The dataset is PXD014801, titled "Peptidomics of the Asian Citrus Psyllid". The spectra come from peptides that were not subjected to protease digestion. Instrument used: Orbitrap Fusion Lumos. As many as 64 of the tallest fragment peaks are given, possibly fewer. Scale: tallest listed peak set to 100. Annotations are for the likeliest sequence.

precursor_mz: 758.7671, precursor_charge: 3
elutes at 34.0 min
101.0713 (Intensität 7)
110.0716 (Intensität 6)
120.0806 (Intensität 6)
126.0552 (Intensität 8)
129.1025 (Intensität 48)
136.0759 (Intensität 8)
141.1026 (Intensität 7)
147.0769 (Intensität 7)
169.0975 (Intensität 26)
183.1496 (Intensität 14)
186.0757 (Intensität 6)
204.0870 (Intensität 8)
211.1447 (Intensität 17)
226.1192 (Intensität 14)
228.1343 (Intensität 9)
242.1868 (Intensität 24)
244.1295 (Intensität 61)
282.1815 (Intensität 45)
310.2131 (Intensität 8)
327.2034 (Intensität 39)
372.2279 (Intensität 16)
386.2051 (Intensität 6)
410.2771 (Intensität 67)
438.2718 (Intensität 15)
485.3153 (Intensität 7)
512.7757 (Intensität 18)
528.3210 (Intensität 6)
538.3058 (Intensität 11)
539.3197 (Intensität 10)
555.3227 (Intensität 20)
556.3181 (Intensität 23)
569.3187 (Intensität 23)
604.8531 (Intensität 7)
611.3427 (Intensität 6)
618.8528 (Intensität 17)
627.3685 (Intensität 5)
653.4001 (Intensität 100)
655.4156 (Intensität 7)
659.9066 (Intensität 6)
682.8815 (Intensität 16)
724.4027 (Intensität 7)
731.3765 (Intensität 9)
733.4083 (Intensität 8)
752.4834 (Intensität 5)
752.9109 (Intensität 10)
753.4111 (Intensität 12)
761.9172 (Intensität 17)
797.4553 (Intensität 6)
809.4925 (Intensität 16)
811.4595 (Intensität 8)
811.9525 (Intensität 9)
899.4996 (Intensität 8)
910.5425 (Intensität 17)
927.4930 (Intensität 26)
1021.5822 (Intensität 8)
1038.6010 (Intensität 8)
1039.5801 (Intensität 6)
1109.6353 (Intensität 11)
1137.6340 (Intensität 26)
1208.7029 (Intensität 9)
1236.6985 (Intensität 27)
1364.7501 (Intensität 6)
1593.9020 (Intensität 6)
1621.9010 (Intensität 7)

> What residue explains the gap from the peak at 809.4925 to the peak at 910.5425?
Taking the difference yields 101.0500, in agreement with threonine (T), residue mass 101.0477.

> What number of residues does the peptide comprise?
The peptide has 21 residues.

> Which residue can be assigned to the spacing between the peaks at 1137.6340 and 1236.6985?
The distance between the peaks is 99.0645, which fits the residue mass of valine (V), 99.0684.

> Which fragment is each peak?
y1 (147.0769) | y3 (372.2279) | y4 (485.3153) | y6 (653.4001) | y6++ (327.2034) | y8 (809.4925) | y9 (910.5425) | y10 (1038.6010) | b2 (244.1295) | b6 (731.3765) | b8 (927.4930) | b9++ (512.7757) | b10 (1137.6340) | b10++ (569.3187) | b11 (1236.6985) | b11++ (618.8528) | b12 (1364.7501) | b12++ (682.8815) | b13++ (733.4083) | b14++ (761.9172) | b15 (1621.9010) | b15++ (811.4595) | y5-NH3 (539.3197) | y10-NH3 (1021.5822) | b2-H2O (226.1192) | b13-H2O++ (724.4027) | b14-H2O++ (752.9109) | b14-NH3++ (753.4111) | a8 (899.4996) | a10 (1109.6353) | a11 (1208.7029) | a15 (1593.9020) | internal PA-CO (141.1026) | internal PA (169.0975) | internal PI-CO (183.1496) | internal PI (211.1447) | internal VQ (228.1343) | internal LK (242.1868) | internal PAL (282.1815) | internal VPI (310.2131) | internal VQTG (386.2051) | internal PALK (410.2771) | internal PIVQ (438.2718) | Imm-Q (101.0713)

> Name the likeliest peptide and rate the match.
DKTTERPVPIVQTGVPALKPQ
Assignment confidence: very strong

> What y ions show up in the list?
y1, y3, y4, y6, y8, y9 and y10.

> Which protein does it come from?
Protein lethal(2)essential for life-like (LOC103523529, A0A1S3DSB7), residues 104 to 124 (other genes whose proteins hold it: 2).

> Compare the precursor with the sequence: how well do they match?
m/z (calc) = 758.7654; error = +2.3 ppm.